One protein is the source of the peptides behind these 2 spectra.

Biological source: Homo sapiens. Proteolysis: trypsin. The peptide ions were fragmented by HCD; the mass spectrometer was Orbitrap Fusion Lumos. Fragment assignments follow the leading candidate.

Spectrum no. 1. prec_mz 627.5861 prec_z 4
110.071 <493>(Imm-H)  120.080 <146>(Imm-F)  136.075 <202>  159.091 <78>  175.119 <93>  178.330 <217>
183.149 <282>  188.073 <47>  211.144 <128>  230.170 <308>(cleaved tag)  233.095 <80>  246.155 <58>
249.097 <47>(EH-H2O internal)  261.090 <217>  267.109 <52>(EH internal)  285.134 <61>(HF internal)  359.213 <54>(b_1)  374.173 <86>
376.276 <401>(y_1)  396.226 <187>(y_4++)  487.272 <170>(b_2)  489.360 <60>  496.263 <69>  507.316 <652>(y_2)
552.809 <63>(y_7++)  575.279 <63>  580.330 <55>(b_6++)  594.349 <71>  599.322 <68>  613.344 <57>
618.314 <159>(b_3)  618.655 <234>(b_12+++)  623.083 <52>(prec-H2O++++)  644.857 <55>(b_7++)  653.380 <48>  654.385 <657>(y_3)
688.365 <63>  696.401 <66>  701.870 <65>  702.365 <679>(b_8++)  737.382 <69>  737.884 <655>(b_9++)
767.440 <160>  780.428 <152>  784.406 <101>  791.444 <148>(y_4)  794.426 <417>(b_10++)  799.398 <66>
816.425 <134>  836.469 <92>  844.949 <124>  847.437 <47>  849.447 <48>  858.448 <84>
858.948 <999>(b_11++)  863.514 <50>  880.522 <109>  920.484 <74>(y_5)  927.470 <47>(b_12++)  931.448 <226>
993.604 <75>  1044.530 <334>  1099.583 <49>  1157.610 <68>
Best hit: [TMT6plex]-EQMPSK[TMT6plex]EDAIEHFMK[TMT6plex]
Certainty: 99%

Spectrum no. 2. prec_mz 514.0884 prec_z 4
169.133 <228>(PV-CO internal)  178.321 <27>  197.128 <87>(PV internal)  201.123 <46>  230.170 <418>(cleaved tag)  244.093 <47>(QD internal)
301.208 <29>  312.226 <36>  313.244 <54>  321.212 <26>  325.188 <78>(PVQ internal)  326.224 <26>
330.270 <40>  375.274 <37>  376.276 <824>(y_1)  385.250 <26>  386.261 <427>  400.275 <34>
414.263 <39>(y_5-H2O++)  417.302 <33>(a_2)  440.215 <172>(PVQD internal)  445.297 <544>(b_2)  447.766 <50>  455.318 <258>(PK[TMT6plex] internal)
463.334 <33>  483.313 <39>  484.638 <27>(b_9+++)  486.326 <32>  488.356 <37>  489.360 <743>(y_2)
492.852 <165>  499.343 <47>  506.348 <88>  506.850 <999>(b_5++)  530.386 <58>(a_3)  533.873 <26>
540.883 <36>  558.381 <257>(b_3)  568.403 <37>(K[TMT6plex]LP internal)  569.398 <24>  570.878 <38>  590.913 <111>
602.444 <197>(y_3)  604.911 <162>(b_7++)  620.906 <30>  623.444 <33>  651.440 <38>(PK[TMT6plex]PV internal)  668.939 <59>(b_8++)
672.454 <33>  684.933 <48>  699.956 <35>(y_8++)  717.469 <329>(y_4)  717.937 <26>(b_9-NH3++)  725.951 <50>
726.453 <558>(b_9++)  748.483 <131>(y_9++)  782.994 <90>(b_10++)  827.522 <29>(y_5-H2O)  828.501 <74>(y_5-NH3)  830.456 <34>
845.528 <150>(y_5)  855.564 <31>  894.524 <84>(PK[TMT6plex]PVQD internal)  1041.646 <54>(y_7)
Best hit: SK[TMT6plex]LPK[TMT6plex]PVQDLIK[TMT6plex]
Certainty: 99%

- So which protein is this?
  Poly [ADP-ribose] polymerase 1 (PARP1, P09874).

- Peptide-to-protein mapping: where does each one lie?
  EQMPSKEDAIEHFMK (602-616), SKLPKPVQDLIK (663-674).

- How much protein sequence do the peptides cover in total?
  Coverage = 27/1014 residues = 3%.